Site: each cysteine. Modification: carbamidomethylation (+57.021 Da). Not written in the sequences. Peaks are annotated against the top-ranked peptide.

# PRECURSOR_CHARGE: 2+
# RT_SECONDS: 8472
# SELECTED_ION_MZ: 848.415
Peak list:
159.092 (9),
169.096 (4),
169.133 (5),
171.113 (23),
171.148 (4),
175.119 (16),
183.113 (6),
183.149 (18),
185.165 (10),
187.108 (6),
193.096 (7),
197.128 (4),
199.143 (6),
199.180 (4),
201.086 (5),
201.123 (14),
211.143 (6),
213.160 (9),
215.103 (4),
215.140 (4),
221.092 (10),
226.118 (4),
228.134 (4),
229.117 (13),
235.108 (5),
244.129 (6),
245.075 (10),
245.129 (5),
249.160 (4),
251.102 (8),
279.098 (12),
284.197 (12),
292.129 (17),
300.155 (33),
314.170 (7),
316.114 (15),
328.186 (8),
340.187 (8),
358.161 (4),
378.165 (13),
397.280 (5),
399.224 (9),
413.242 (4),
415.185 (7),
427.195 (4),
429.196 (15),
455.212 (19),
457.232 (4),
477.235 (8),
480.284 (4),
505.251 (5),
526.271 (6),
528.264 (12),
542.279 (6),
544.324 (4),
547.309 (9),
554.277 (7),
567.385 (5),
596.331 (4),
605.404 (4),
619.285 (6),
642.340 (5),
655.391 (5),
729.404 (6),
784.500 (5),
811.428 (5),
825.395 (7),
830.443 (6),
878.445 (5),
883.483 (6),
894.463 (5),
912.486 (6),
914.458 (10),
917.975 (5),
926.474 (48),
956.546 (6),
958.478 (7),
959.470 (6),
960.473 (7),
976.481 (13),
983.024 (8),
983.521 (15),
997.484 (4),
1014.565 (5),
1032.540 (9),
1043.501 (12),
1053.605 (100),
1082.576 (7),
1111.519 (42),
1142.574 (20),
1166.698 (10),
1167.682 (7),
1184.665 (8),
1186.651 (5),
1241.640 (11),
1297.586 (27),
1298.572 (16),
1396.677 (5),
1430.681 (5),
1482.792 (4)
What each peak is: a2 193.096, b2 221.092, b3 292.129, y4 480.284, y8 914.458, y9 1043.501, y10 1142.574, y11 1241.640
Likeliest peptide: GYAYVVEGDVYFSVK
How sure: 90%
Modified residues: none; Molecular formula: C81H114N16O24; Monoisotopic mass: 1694.8192 Da; Explained intensity: 9%; Backbone bonds with an ion: 7 of 14; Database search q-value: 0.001; Organism: Aquifex aeolicus; Precursor neutral mass: 1694.815 Da; Residues the ladder does not order: G1-Y2, G8-Y11, F12-K15

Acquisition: Organism(s): Aquifex aeolicus. Recorded for this sample: strain: VF5; material: cells; medium: SME mineral medium with thiosulfate under H2/CO2; time: late exponential phase; extract: total protein extract (5% SDS), S-Trap digestion. The peptides come from proteins digested with trypsin. Instrument: Q Exactive (fragmentation by HCD).